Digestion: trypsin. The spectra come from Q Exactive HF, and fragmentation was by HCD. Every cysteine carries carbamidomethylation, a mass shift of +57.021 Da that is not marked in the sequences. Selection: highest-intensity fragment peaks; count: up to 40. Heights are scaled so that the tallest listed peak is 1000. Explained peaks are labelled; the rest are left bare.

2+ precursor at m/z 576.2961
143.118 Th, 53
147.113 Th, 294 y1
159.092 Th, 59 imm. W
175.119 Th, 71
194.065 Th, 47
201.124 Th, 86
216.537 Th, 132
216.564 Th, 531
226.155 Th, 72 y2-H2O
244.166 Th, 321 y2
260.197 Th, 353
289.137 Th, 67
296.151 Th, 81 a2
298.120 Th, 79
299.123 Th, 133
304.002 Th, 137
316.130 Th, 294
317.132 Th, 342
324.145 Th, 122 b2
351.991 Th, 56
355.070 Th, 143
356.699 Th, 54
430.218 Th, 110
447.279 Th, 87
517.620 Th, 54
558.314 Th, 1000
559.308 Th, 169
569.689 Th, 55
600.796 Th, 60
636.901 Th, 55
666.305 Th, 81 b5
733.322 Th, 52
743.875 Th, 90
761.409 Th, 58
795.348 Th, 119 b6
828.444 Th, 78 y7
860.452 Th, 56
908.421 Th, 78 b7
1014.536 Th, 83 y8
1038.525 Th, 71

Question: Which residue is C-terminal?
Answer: K, lysine.

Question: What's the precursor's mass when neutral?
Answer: Neutral mass: 1150.578 Da; formula: (m/z − 1.00728) × 2.

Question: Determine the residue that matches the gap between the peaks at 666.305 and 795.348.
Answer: Gap: 129.043 | Match: glutamate (E) | Residue mass: 129.043

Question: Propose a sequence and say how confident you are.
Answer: HWNLDELPK
How sure: 0.99